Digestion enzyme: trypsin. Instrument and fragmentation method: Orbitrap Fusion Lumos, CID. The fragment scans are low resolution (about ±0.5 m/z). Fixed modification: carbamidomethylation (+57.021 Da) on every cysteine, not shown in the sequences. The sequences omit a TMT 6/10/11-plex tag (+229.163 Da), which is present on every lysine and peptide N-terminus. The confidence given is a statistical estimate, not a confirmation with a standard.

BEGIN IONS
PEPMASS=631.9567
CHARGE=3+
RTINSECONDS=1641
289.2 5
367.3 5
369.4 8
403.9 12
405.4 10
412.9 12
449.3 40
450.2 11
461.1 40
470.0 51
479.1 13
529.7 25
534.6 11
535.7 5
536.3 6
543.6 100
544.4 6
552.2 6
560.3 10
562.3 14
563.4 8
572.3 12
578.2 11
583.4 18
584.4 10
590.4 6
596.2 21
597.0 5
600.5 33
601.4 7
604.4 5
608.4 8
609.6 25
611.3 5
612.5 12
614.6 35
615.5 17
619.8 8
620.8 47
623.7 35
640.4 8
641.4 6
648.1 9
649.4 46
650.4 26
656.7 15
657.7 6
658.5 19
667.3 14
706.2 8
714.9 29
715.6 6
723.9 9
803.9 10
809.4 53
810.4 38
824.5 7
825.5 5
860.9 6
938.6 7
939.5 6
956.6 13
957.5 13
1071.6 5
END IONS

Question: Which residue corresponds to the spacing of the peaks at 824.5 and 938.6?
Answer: The two peaks differ by 114.1; this matches asparagine (N), residue mass 114.0.

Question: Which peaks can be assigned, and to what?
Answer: 289.2: y2 +NR; 449.3: y3 +C; 562.3: y4 +I; 649.4: y5 +S; 809.4: y6 +C; 405.4: y6^2+; 956.6: y7 +F; 479.1: y7^2+; 656.7: y11^2+; 367.3: b1 +H; 583.4: b3 +SE; 640.4: b4 +G; 369.4: b5^2+ +P; 824.5: b6 +S; 412.9: b6^2+; 938.6: b7 +N; 470.0: b7^2+; 543.6: b8^2+ +F; 623.7: b9^2+ +C; 667.3: b10^2+ +S; 450.2: y3 isotope; 650.4: y5 isotope; 825.5: b6 isotope

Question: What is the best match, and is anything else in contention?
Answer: HSEGPSNFCSICNR
Probability: 99%

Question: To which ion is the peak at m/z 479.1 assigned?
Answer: m/z 479.1 is assigned as y7^2+, that is, the last 7 residues (FCSICNR), charge 2+.

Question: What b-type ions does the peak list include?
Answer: b1, b3, b4, b5, b6, b7, b8, b9 and b10.

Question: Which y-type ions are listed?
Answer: y2, y3, y4, y5, y6, y7 and y11.

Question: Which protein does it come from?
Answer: POZ-, AT hook-, and zinc finger-containing protein 1 (PATZ1, Q9HBE1), residues 489 to 502.